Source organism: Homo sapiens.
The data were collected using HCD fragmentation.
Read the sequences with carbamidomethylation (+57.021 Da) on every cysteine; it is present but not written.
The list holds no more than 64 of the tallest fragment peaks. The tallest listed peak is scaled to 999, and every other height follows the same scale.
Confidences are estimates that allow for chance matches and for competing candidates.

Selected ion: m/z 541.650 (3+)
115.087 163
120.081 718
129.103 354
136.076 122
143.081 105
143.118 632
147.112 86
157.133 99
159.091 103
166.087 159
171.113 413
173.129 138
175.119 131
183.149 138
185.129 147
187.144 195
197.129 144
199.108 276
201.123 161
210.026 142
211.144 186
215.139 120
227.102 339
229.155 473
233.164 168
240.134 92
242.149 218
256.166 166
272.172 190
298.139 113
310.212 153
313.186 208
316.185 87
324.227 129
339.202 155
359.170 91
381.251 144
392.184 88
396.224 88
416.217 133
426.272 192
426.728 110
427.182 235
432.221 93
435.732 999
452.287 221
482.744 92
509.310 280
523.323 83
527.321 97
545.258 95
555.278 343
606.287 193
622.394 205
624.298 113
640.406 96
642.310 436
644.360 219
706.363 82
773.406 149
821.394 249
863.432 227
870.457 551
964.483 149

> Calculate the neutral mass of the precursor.
1621.928 Da. Working: subtract the proton mass 1.00728 from the m/z, then multiply by 3.

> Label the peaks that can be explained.
- y8²⁺, 435.732
- a2, 143.118
- y8, 870.457
- y2, 229.155
- PEAEKS internal, 642.310
- b2, 171.113
- PEAEK internal, 555.278
- PEAE internal, 427.182
- y6, 644.360
- b3, 242.149
- b4, 313.186
- b7-H2O, 622.394
- b5, 426.272
- y2-H2O, 211.144
- AAL internal, 256.166
- y7, 773.406
- AEKS internal, 416.217
- PEA internal, 298.139
- y8-H2O²⁺, 426.728
- b7, 640.406
- y3, 316.185

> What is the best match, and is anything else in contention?
AVAALLTIPEAEKSPL
Confidence in the match: firm